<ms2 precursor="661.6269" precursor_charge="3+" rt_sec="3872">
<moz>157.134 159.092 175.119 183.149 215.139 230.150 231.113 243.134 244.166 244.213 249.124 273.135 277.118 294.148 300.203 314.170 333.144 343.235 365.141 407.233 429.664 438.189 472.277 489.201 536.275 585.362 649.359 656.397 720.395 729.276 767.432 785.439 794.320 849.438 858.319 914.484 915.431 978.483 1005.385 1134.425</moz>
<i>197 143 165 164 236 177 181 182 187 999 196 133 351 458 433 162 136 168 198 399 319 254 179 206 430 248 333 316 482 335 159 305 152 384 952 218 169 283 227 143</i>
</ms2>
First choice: NWHSGM(ox)EFEEALELM(ox)K, firm, 99%
Modified residues: oxidation on M6 and oxidation on M15
Elemental formula: C86H127N21O29S2
Theoretical neutral mass: 1981.8550 Da
Intensity explained: 72%
Protein match: Proteasome subunit beta (EHI_078710, C4M4F3)
Taxon: Entamoeba histolytica
Neutral mass: 1981.859 Da
Ion assignments: 294.15 is y2, 407.23 is y3, 536.28 is y4, 649.36 is y5, 720.40 is y6, 849.44 is y7, 978.48 is y8, 438.19 is b3, 729.28 is b6, 365.14 is b6^2+, 858.32 is b7, 429.66 is b7^2+, 1005.39 is b8, 1134.43 is b9, 230.15 is y2-CH4SO, 277.12 is y2-NH3, 343.24 is y3-CH4SO, 472.28 is y4-CH4SO, 585.36 is y5-CH4SO, 656.40 is y6-CH4SO, 785.44 is y7-CH4SO, 914.48 is y8-CH4SO, 794.32 is b7-CH4SO, 273.14 is a2, 215.14 is internal-LE-CO, 243.13 is internal-LE, 314.17 is internal-EAL, 159.09 is Imm-W

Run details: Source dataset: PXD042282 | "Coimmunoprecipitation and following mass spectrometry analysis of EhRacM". Taxonomy: Entamoeba histolytica HM-1:IMSS. For digestion, trypsin was used. Recorded on Orbitrap Fusion Lumos.